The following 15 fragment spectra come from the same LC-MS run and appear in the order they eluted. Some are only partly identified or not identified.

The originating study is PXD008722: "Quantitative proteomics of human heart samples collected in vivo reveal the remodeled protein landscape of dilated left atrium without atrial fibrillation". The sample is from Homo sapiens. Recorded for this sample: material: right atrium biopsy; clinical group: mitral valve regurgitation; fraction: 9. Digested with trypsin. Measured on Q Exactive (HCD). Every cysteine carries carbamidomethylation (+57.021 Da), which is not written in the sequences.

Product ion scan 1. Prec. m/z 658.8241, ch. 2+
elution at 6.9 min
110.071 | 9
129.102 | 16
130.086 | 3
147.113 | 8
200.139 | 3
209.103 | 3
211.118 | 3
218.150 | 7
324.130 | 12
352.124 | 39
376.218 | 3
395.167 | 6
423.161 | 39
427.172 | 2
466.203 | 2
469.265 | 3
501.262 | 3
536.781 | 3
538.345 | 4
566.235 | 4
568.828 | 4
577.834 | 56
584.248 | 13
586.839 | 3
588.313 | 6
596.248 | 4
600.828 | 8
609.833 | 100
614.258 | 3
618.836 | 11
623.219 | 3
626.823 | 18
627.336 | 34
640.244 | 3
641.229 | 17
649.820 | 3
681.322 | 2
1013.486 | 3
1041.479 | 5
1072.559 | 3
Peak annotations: 129.102 [y1-H2O]; 130.086 [y1-NH3]; 147.113 [y1]; 200.139 [y2-H2O]; 211.118 [b2-NH3]; 218.150 [y2]; 376.218 [y4]; 501.262 [b10-H3PO4(2+)]; 536.781 [b11-H3PO4(2+)]; 538.345 [b5-H3PO4]; 609.833 [parent-H3PO4(2+)]; 626.823 [parent-CH4SO(2+)]; 649.820 [parent-H2O(2+)]; 681.322 [y7]; 1072.559 [b11-H3PO4]
Putative peptide: ARKLS(ph)SAM(ox)SAAK, probability 85% or another sequence or form, probability 15%
Modifications: phosphorylation on S5 and oxidation on M8
Backbone bonds with an ion: 4 of 11

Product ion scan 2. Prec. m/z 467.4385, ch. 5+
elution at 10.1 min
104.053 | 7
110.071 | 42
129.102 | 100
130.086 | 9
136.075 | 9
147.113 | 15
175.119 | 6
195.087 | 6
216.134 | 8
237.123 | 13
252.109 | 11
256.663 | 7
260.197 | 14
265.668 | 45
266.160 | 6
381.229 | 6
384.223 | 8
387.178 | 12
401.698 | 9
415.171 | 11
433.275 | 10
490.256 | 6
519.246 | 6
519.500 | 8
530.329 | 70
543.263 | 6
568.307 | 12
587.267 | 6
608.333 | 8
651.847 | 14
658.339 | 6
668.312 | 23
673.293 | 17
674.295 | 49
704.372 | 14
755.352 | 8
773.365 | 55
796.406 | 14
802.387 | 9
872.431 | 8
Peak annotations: 110.071 [Imm-H]; 129.102 [y1-H2O]; 130.086 [y1-NH3]; 136.075 [Imm-Y]; 147.113 [y1]; 195.087 [b2]; 252.109 [b3]; 260.197 [y2]; 387.178 [a4]; 415.171 [b4]; 543.263 [b5]
Putative peptide: HGGYKPTDKHKTDLNHEN(deam)LK, probability 50% or HGGYKPTDKHKTDLN(deam)HENLK, probability 25% or another sequence or form, probability 25%
Localization is not certain.

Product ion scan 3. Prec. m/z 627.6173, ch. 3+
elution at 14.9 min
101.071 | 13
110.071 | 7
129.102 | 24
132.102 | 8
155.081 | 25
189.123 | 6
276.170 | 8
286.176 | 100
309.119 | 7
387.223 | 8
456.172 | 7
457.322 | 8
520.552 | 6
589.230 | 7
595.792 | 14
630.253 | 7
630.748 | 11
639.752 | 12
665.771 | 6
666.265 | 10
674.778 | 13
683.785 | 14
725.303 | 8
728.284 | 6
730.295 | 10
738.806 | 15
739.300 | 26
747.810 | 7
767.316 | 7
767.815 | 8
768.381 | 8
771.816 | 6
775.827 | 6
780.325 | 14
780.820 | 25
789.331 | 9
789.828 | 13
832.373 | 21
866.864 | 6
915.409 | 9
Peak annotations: 101.071 [a1]; 110.071 [Imm-H]; 132.102 [y1]; 155.081 [int. PG]; 189.123 [y2]; 286.176 [y3]; 387.223 [y4]; 456.172 [b4-NH3]; 589.230 [b11-NH3(2+)]; 639.752 [b12-NH3(2+)]; 674.778 [b13-H2O(2+)]; 683.785 [b13(2+)]; 728.284 [b7-H2O]; 738.806 [b14-H2O(2+)]; 739.300 [b14-NH3(2+)]; 747.810 [b14(2+)]; 789.331 [b15-H2O(2+)]; 789.828 [b15-NH3(2+)]; 866.864 [b17-NH3(2+)]
Putative peptide: QSQEASN(deam)HSSHTAQTPGI, probability 35% or Q(deam)SQEASNHSSHTAQTPGI, probability 30% or QSQ(deam)EASNHSSHTAQTPGI, probability 10% or another sequence or form, probability 25%
Localization is not certain.

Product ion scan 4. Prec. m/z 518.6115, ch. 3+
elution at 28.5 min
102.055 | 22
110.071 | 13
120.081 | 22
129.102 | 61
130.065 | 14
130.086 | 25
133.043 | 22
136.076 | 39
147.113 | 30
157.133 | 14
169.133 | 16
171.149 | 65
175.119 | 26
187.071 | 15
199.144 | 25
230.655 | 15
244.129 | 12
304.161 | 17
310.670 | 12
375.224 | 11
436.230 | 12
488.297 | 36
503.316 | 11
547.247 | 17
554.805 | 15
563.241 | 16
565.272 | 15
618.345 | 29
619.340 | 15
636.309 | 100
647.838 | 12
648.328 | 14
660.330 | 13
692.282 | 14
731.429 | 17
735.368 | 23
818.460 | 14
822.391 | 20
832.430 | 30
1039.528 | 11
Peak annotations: 120.081 [Imm-F]; 129.102 [y1-H2O]; 130.086 [y1-NH3]; 133.043 [Imm-C(cam)]; 147.113 [y1]; 244.129 [y2-H2O]; 375.224 [y3]; 488.297 [b4]; 503.316 [y4]; 618.345 [y5]; 648.328 [b5]; 731.429 [y6]; 818.460 [y7]; 822.391 [b7]
Putative peptide: FRAICSSIDKLDK via the M+1 peak, probability 99%
Modifications: only the fixed ones
Backbone bonds with an ion: 8 of 12

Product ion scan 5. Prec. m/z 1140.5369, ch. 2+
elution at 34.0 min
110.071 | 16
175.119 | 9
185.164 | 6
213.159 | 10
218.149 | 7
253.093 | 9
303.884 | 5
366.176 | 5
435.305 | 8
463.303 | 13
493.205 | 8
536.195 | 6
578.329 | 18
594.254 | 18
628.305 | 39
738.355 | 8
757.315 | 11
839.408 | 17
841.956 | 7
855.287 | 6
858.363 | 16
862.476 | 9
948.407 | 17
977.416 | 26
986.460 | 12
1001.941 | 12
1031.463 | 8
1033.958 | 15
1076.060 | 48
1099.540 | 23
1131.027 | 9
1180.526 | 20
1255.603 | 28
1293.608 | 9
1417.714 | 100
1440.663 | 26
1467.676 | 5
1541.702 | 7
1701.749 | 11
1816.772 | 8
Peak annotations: 110.071 [Imm-H]; 185.164 [a2]; 213.159 [b2]; 218.149 [y2]; 253.093 [int. HD]; 366.176 [int. IHD]; 435.305 [a4]; 463.303 [b4]; 493.205 [y4]; 578.329 [b5]; 594.254 [y5]; 738.355 [b6]; 757.315 [y6]; 839.408 [b7]; 858.363 [y7]; 977.416 [y16(2+)]; 986.460 [y8]; 1031.463 [b17(2+)]; 1033.958 [y17(2+)]; 1099.540 [y9]; 1131.027 [parent-H2O(2+)]; 1180.526 [b10]; 1293.608 [b11]; 1440.663 [y12]; 1541.702 [y13]; 1701.749 [y14]; 1816.772 [y15]
Putative peptide: LVIHDCTPEDIKTYTCDAK via the M+1 peak, probability 99%
Modifications: only the fixed ones
Backbone bonds with an ion: 13 of 18

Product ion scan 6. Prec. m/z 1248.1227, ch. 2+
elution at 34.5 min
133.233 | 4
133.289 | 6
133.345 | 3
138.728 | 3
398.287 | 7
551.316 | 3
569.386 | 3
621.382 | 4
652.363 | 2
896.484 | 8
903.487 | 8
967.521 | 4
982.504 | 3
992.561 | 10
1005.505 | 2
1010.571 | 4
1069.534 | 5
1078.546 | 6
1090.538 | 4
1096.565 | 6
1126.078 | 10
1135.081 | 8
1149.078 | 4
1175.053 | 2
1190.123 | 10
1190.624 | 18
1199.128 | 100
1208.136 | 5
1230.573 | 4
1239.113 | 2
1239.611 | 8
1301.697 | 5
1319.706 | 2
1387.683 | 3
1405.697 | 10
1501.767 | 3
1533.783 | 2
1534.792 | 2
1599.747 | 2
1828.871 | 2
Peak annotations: 398.287 [b3]; 551.316 [y4]; 621.382 [b6-H3PO4]; 652.363 [y5]; 896.484 [y7]; 967.521 [y8]; 992.561 [b10-H3PO4]; 1005.505 [b19-H3PO4(2+)]; 1069.534 [b20-H3PO4(2+)]; 1078.546 [y9-H2O]; 1090.538 [b10]; 1096.565 [y9]; 1126.078 [b21-H3PO4(2+)]; 1135.081 [y21-H3PO4(2+)]; 1175.053 [b21(2+)]; 1199.128 [parent-H3PO4(2+)]; 1239.113 [parent-H2O(2+)]; 1239.611 [parent-NH3(2+)]; 1301.697 [b13-H3PO4]; 1387.683 [y12-H2O]; 1405.697 [y12]; 1501.767 [b15-H3PO4]; 1533.783 [y13]; 1534.792 [y13 M+1]; 1599.747 [b15]
Putative peptide: KLRPGS(ph)GGEKPPDEAPFTYQLK, probability 90%
Modifications: phosphorylation on S6
Backbone bonds with an ion: 9 of 21

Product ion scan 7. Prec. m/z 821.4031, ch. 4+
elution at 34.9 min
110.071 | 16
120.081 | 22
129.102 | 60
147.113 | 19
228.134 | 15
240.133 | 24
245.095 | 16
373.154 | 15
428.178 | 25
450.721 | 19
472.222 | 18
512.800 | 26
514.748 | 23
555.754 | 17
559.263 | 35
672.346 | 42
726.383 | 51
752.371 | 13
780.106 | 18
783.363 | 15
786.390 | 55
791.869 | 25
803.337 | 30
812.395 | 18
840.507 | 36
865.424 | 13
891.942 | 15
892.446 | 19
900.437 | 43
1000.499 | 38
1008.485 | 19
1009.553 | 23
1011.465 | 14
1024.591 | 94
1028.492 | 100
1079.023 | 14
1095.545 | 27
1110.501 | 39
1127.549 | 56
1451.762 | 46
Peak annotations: 110.071 [Imm-H]; 120.081 [Imm-F]; 129.102 [y1-H2O]; 147.113 [y1]; 228.134 [int. LN]; 245.095 [int. PM(ox)]; 373.154 [int. QPM(ox)]; 428.178 [int. EPSN]; 450.721 [b8(2+)]; 472.222 [int. PM(ox)QV]; 512.800 [y9(2+)]; 514.748 [b9(2+)]; 559.263 [b5]; 672.346 [b6]; 726.383 [y13(2+)]; 786.390 [b7]; 840.507 [y7]; 891.942 [y16(2+)]; 892.446 [y16(2+) M+1]; 900.437 [b8]; 1000.499 [a9]; 1011.465 [b9-NH3]; 1024.591 [y9]; 1028.492 [b9]; 1079.023 [y19(2+)]; 1095.545 [y20-CH4SO(2+)]; 1127.549 [y20(2+)]; 1451.762 [y13]
Putative peptide: MREAALNNQPM(ox)QVMAEPSNEPSPALFHKK via the M+1 peak, probability 75% or MREAALNNQPMQVM(ox)AEPSNEPSPALFHKK via the M+1 peak, probability 10% or another sequence or form, probability 15%
Localization is not certain.

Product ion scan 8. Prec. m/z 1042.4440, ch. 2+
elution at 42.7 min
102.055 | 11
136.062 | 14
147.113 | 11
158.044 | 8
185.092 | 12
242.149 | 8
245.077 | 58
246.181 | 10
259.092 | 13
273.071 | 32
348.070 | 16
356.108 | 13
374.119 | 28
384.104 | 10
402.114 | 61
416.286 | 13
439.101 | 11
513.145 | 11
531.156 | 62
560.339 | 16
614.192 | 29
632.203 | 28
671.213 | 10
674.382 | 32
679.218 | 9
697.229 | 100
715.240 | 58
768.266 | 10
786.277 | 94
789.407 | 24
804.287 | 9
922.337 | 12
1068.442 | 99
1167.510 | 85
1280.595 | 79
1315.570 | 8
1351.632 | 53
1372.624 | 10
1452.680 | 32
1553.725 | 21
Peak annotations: 102.055 [Imm-E]; 147.113 [y1]; 246.181 [y2]; 416.286 [y4]; 560.339 [y6]; 674.382 [y7]; 789.407 [y8]
Putative peptide: CDEDETTALVCDNGSGLVK via the M+1 peak, probability 45% or CDDEETTALVCDNGSGLVK via the M+1 peak, probability 25% or CDEDETTALVCDN(deam)GSGLVK, probability 10% or another sequence or form, probability 20%

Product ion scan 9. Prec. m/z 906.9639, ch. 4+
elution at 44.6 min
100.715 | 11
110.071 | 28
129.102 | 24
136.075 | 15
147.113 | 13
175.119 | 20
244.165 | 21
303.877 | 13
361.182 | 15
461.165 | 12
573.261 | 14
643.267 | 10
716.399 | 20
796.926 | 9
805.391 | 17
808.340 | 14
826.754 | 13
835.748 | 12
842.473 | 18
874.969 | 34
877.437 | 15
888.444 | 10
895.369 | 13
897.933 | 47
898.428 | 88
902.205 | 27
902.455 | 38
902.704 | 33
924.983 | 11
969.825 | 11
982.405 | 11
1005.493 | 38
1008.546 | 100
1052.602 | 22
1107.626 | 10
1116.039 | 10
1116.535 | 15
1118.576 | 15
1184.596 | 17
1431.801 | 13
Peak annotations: 110.071 [Imm-H]; 136.075 [Imm-Y]; 175.119 [y1]; 835.748 [b21(3+)]; 877.437 [y8]; 902.205 [parent-NH3(4+)]; 902.455 [parent-NH3(4+) M+1]; 902.704 [parent-NH3(4+) M+2]; 924.983 [b16(2+)]; 1005.493 [y9]; 1116.039 [y19(2+)]; 1116.535 [y19(2+) M+1]; 1118.576 [y10]; 1184.596 [b20(2+)]
Putative peptide: IRQLTQELSVSHAQQEYLENHIQTQSSALDR via the M+2 peak, probability 60% or another sequence or form, probability 40%

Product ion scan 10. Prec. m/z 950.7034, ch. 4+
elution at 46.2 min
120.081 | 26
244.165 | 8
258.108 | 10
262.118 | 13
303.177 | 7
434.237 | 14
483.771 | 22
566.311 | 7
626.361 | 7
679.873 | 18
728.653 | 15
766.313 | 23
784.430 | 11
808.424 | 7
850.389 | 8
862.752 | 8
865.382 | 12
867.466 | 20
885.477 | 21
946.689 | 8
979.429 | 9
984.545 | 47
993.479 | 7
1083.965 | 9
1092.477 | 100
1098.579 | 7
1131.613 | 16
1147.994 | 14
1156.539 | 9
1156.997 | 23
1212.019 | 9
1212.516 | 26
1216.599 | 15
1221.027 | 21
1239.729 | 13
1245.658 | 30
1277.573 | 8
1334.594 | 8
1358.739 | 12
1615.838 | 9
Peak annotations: 120.081 [Imm-F]; 258.108 [int. QE]; 262.118 [int. FN]; 303.177 [y2]; 434.237 [b9-H2O(2+)]; 483.771 [b10-H2O(2+)]; 566.311 [b11(2+)]; 626.361 [b6]; 679.873 [b13(2+)]; 728.653 [y18(3+)]; 766.313 [y6]; 784.430 [b8]; 808.424 [b15(2+)]; 850.389 [y14(2+)]; 865.382 [y7]; 867.466 [b9-H2O]; 885.477 [b9]; 979.429 [y16(2+)]; 984.545 [b10]; 993.479 [y8]; 1083.965 [y18-NH3(2+)]; 1092.477 [y18(2+)]; 1131.613 [b11]; 1147.994 [y19-H2O(2+)]; 1156.539 [y9]; 1156.997 [y19(2+)]; 1212.019 [y20-H2O(2+)]; 1212.516 [y20-NH3(2+)]; 1221.027 [y20(2+)]; 1245.658 [b12]; 1277.573 [y21(2+)]; 1334.594 [y22(2+)]; 1358.739 [b13]; 1615.838 [b15]
Putative peptide: RLLGADSATVFNIQEPEEETANQEYKVSSCEQR via the M+1 peak, probability 99%
Modifications: only the fixed ones
Backbone bonds with an ion: 16 of 32

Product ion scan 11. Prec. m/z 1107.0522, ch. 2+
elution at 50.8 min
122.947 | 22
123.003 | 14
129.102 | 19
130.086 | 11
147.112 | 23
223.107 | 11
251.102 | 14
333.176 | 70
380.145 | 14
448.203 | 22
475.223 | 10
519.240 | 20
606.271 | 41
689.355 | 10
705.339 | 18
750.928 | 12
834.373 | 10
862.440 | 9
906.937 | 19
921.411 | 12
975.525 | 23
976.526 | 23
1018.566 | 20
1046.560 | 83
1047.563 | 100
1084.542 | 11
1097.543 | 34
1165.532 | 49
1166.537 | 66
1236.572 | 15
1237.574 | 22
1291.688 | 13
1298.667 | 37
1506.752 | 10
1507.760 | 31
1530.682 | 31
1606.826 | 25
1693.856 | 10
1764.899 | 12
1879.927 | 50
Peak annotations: 129.102 [y1-H2O]; 130.086 [y1-NH3]; 147.112 [y1]; 333.176 [y3]; 448.203 [y4]; 519.240 [y5]; 606.271 [y6]; 689.355 [b12(2+)]; 705.339 [y7]; 862.440 [b7]; 921.411 [y9]; 975.525 [b8]; 976.526 [b8 M+1]; 1018.566 [a9]; 1046.560 [b9]; 1047.563 [b9 M+1]; 1097.543 [parent-NH3(2+)]; 1165.532 [y11]; 1166.537 [y11 M+1]; 1236.572 [y12]; 1237.574 [y12 M+1]; 1506.752 [b13]; 1507.760 [b13 M+1]
Putative peptide: TREIFTNLAPFSEVSADGEK via the M+2 peak, probability 99%
Modifications: none
Backbone bonds with an ion: 11 of 19

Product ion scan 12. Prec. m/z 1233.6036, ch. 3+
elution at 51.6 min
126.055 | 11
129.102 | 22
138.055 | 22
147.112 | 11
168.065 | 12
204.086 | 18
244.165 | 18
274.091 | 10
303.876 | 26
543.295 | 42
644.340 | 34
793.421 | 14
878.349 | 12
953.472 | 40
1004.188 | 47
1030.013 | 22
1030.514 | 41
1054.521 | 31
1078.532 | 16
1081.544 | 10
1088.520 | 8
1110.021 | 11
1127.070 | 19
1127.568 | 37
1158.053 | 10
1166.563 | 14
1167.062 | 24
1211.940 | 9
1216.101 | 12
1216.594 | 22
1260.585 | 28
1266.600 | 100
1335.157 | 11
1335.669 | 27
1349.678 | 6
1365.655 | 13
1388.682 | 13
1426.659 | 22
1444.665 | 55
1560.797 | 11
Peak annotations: 129.102 [y1-H2O]; 147.112 [y1]; 543.295 [y5]; 644.340 [y6]; 953.472 [y9]; 1030.013 [y20(2+)]; 1030.514 [y20(2+) M+1]; 1054.521 [y10]; 1078.532 [y21(2+)]; 1110.021 [b22(2+)]; 1127.070 [y22(2+)]; 1127.568 [y22(2+) M+1]; 1158.053 [b23-NH3(2+)]; 1166.563 [b23(2+)]; 1167.062 [b23(2+) M+1]; 1216.101 [b24(2+)]; 1216.594 [b24(2+) M+1]; 1260.585 [b12]; 1266.600 [y12]; 1365.655 [y13]; 1426.659 [b14-H2O]; 1444.665 [b14]
Putative peptide: TPPEPRPSPEGDPSPPPPPMSALVPDTPPDTPPAMK via the M+2 peak, probability 90%
Modifications: none
Backbone bonds with an ion: 12 of 35

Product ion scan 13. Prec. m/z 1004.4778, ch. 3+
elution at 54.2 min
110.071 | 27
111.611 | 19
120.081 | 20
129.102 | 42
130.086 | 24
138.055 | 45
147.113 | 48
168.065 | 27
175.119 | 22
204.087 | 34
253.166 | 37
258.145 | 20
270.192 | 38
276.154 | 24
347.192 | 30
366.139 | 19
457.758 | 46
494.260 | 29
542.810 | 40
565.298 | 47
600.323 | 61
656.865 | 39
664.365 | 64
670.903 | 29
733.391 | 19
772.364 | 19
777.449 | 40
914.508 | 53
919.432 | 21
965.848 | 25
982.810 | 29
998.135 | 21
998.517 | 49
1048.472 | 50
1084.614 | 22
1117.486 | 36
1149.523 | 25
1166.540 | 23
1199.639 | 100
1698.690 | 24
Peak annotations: 110.071 [Imm-H]; 120.081 [Imm-F]; 129.102 [y1-H2O]; 130.086 [y1-NH3]; 147.113 [y1]; 175.119 [b3-H2O(2+)]; 253.166 [b2-NH3]; 258.145 [y2-H2O]; 270.192 [b2]; 276.154 [y2]; 347.192 [y3]; 457.758 [y8(2+)]; 494.260 [y4]; 542.810 [y10(2+)]; 565.298 [y5]; 664.365 [y6]; 777.449 [y7]; 914.508 [y8]; 1084.614 [y10]
Putative peptide: LRPEEMFETWEDDLNGIHIVAFAEK with a sodium ion in place of a proton (+21.982 Da) (unlocalised), probability 40% or another sequence or form, probability 60%

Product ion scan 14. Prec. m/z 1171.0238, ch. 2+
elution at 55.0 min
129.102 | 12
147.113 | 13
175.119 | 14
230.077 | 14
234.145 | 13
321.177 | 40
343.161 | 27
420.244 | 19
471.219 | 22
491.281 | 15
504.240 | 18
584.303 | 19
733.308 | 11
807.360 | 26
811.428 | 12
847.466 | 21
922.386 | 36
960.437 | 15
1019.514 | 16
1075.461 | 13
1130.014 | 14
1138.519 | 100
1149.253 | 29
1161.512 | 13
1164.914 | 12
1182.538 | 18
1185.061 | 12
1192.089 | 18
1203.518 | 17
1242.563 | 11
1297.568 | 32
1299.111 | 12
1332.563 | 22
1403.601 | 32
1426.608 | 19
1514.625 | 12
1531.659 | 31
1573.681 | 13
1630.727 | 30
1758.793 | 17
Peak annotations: 129.102 [y1-H2O]; 147.113 [y1]; 234.145 [y2]; 321.177 [y3]; 420.244 [y4]; 491.281 [y5]; 807.360 [b7]; 922.386 [b8]; 1138.519 [parent-CH4SO(2+)]; 1161.512 [parent-H2O(2+)]; 1182.538 [b10]; 1297.568 [b11]; 1426.608 [b12]; 1573.681 [b13]
Putative peptide: VRGSEYDDFLDEFM(ox)EAVSSK via the M+1 peak, probability 99%
Modifications: oxidation on M14
Backbone bonds with an ion: 11 of 19

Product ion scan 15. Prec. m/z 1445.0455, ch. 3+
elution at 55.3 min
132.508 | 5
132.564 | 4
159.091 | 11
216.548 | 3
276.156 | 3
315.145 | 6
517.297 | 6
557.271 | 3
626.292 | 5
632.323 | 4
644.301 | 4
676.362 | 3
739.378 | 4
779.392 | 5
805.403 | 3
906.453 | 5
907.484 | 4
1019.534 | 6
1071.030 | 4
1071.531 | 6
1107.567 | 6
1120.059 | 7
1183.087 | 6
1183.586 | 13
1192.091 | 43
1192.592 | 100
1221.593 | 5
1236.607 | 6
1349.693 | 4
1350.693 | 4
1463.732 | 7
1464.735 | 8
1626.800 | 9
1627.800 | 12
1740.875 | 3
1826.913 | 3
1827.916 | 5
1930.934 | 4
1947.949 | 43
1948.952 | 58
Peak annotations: 632.323 [y12(2+)]; 779.392 [y7]; 906.453 [y17-H2O(2+)]; 1463.732 [b13]; 1464.735 [b13 M+1]; 1826.913 [b16]; 1827.916 [b16 M+1]
Putative peptide: VHGLRNVQAEEMVEFSSGLKGM(ox)SLNLEPDNVGVVVFGN(deam)DK via the M+1 peak, probability 30% or another sequence or form, probability 70%